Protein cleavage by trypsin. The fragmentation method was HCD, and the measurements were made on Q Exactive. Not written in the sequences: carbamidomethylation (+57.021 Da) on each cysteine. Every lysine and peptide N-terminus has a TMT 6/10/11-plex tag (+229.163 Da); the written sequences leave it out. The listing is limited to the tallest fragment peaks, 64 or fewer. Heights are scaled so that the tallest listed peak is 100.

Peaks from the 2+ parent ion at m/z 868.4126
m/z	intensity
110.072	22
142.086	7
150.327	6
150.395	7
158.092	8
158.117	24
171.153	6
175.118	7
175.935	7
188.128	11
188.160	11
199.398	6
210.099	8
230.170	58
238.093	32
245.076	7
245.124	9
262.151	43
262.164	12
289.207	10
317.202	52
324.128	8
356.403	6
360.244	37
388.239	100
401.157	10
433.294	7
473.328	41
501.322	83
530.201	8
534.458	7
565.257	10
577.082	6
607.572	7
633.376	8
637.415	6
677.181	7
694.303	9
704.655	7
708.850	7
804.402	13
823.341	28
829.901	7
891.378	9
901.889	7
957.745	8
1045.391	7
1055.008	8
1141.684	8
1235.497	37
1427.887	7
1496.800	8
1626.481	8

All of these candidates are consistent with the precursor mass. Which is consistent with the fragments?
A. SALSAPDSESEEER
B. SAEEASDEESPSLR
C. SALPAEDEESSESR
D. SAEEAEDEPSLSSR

Candidate C.

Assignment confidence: 99%
Identified fragments:
| m/z | ion |
|---|---|
| 175.118 | y1 |
| 262.151 | y2 |
| 565.257 | y5 |
| 694.303 | y6 |
| 823.341 | y7 |
| 1235.497 | y11 |
| 317.202 | b1 |
| 388.239 | b2 |
| 501.322 | b3 |
| 158.092 | y1-NH3 |
| 245.124 | y2-NH3 |
| 289.207 | a1 |
| 360.244 | a2 |
| 473.328 | a3 |
| 245.076 | internal ED |
| 230.170 | tag ion |